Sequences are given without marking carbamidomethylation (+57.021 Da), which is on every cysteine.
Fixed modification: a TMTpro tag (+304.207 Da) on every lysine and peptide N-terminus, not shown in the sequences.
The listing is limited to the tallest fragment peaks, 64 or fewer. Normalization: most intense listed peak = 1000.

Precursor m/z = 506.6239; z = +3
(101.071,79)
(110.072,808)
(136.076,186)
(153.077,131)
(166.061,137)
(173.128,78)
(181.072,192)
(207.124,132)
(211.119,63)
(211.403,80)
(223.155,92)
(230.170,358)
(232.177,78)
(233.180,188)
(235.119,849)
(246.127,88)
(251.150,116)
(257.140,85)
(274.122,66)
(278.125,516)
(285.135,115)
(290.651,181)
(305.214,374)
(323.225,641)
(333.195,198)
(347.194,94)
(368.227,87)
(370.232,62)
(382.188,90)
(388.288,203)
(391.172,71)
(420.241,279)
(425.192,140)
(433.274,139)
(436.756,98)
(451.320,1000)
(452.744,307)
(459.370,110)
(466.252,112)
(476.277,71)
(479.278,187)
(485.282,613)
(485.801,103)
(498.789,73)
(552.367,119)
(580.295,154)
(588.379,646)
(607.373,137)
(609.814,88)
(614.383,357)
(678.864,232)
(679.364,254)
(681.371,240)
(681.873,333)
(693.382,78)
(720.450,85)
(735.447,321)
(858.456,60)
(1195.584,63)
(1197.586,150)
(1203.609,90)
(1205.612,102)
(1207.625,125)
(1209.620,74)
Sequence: QAREDYK
Est. probability: 0.95
Calculated monoisotopic mass: 1516.8495 Da | Error: +0.3 ppm | Cleavages seen: 4 of 6 | Protein match: SH2 domain-containing protein 4A (SH2D4A, Q9H788) | Organism: Homo sapiens | Stretches of unproven order: A2-R3, E4-D5
Marked peaks: y1 = 451.320 | y2 = 614.383 | y4 = 858.456 | b1 = 433.274 | b5^2+ = 452.744 | imm Q = 101.071 | imm Y = 136.076 | intact tag = 305.214

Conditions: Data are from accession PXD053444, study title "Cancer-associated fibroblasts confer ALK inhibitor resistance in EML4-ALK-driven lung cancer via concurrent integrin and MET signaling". Sample from Homo sapiens. The study asks how cancer-associated fibroblasts make EML4-ALK-driven non-small cell lung cancer cells resistant to ALK kinase inhibitors. Cell-type-specific labelling with amino acid precursors (CTAP) was combined with TMTpro 16-plex expression proteomics to compare cancer cells in monoculture and in coculture with fibroblasts, treated with vehicle (DMSO) or an ALK inhibitor, with 4 replicates each. All runs here are high-pH fractions of one multiplexed pool. Conditions of this sample: run type: fraction series; extract: whole proteome (no phospho-enrichment); tmt channels: vehicle (DMSO) or ALK inhibitor (AL1), monoculture or coculture with fibroblasts, 4 replicates each; fraction: 11. enzyme=trypsin. For these measurements the instrument was Q Exactive and fragmentation was done by HCD.